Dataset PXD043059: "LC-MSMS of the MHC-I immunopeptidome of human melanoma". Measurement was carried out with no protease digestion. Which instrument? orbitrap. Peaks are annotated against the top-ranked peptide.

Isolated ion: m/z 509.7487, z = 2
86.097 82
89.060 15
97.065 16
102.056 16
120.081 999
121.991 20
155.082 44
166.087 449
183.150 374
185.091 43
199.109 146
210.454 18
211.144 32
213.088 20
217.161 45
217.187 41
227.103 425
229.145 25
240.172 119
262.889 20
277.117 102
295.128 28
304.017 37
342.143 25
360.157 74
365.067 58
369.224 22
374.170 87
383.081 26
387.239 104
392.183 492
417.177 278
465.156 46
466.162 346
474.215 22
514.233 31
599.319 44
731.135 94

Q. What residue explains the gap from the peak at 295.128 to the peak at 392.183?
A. Observed difference: 97.055. Matching residue: proline (P). Residue mass: 97.053.

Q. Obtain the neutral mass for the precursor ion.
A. Multiplying (m/z − 1.00728) by 2 gives a neutral mass of 1017.483 Da.

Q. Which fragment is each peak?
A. Imm-L/I at 86.097 | Imm-E at 102.056 | Imm-F at 120.081 | internal-GP at 155.082 | y1 at 166.087 | internal-PI-28 at 183.150 | a2 at 185.091 | internal-PE-28 at 199.109 | internal-PI at 211.144 | b2 at 213.088 | internal-PE at 227.103 | y2-18 at 277.117 | y2 at 295.128 | b3-18 at 342.143 | b3 at 360.157 | y3-18 at 374.170 | y3 at 392.183 | b4 at 417.177 | b5 at 514.233

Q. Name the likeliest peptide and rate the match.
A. [Gln->pyro-Glu]-QTFGPIPEF, secure

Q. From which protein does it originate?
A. Lambda-crystallin homolog (CRYL1, Q9Y2S2), residues 264 to 272.